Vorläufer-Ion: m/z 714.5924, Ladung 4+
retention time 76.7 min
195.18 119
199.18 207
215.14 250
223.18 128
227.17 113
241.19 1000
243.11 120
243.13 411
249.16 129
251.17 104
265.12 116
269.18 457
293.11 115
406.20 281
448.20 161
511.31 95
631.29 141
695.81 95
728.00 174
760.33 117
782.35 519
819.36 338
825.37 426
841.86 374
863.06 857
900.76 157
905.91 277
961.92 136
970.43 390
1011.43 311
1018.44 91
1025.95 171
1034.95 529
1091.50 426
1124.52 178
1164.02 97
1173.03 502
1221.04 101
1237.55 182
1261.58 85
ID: unknown

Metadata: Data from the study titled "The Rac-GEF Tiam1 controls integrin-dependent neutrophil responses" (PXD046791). Taxonomy: Mus musculus. Sample conditions: material: neutrophils; treatment: fMLP; bait GST-Rac1-G15A; extract: GST-Rac1-G15A pull-down, high-pH reversed-phase fractions. Protease for the digest: trypsin. These are HCD spectra acquired on Orbitrap Fusion Lumos.